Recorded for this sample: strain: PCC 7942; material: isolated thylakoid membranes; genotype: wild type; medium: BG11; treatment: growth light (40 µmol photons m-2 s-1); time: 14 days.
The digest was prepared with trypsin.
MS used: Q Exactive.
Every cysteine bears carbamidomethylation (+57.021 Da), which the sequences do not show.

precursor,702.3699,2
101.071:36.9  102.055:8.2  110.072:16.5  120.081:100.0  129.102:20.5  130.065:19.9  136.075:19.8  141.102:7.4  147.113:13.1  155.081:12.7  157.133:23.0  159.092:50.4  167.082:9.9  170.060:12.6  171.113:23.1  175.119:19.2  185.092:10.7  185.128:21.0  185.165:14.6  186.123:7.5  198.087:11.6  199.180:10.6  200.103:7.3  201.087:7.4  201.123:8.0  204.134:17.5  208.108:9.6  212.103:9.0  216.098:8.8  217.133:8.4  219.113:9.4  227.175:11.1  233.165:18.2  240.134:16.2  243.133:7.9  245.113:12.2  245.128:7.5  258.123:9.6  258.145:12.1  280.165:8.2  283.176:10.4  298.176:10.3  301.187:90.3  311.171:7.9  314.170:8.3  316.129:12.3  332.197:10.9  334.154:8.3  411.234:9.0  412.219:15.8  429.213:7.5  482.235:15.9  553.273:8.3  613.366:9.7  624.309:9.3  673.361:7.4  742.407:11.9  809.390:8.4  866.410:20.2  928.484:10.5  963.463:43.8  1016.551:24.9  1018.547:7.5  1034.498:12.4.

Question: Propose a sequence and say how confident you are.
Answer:
1. IGSAFWELAQPGK - 0.99

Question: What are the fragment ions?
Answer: immonium Q 101.071 | immonium E 102.055 | immonium F 120.081 | y1-H2O 129.102 | y1 147.113 | immonium W 159.092 | b2 171.113 | y2-H2O 186.123 | internal GSA-H2O 198.087 | y2 204.134 | internal GSA 216.098 | b3-H2O 240.134 | b3 258.145 | y3-H2O 283.176 | y3 301.187 | b4-H2O 311.171 | internal ELA 314.170 | y4-H2O 411.234 | y4-NH3 412.219 | internal WEL 429.213 | y6 613.366 | y7 742.407 | y8 928.484

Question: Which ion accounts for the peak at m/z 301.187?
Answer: At m/z 301.187 the ion is y3, which denotes the last 3 residues (PGK), charge 1+.

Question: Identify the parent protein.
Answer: Methyltransferase type 11 domain-containing protein (Synpcc7942_0496, Q31QZ1), residues 51 to 63.

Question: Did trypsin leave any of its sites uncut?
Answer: Zero missed sites.

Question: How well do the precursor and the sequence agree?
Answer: The calculated m/z comes out at 702.3695, for an error of +0.5 ppm.